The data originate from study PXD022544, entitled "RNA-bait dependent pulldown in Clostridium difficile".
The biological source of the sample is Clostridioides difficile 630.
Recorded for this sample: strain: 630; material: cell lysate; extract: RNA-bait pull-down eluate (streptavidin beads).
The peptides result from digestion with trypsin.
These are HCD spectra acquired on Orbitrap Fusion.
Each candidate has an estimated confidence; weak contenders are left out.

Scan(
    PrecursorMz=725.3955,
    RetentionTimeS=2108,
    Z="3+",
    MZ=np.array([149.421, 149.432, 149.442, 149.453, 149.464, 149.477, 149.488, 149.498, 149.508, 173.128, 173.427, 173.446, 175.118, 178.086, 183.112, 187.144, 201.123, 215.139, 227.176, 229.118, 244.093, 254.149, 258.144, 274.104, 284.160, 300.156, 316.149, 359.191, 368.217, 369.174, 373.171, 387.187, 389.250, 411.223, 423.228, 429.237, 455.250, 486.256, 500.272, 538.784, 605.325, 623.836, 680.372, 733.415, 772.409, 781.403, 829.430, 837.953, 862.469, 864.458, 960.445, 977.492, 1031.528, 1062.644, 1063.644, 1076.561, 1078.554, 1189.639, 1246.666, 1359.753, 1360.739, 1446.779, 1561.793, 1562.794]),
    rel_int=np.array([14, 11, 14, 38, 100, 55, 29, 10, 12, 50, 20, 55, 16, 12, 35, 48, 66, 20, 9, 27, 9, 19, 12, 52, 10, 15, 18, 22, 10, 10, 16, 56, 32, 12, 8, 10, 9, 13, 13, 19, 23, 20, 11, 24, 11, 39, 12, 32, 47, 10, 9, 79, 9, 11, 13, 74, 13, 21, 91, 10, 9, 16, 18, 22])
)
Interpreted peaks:
173.128 a2
175.118 y1
183.112 b2-H2O
187.144 TI-CO internal
201.123 b2
215.139 TI internal
227.176 IL internal
229.118 DI internal
254.149 b3-H2O
258.144 EK internal
274.104 SAD internal
300.156 ADI internal
316.149 LDS internal
359.191 a4
369.174 b4-H2O
373.171 DEK internal
387.187 b4
389.250 y3
423.228 y7-NH3 2+
429.237 ILDS internal
500.272 b5
538.784 y9 2+
605.325 y5
623.836 y11 2+
680.372 y12 2+
733.415 y6
772.409 y14-H2O 2+
781.403 y14 2+
829.430 y15-NH3 2+
837.953 y15 2+
862.469 y7
977.492 y8
1076.561 y9
1189.639 y10
1246.666 y11
1359.753 y12
1446.779 y13
1561.793 y14
1562.794 y14 M+1
Rank 1: LSADILDSLGLVDEKTDTIR
Confidence: highly likely
Competing matches: none in contention
PTMs: none
Theoretical neutral mass: 2173.1478 Da
Mass error: +7.8 ppm
Matched intensity: 69%
Backbone bonds with an ion: 15 of 19
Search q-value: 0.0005
Residues the ladder does not order: L1-S2, A3-D4, T16-D17, T18-I19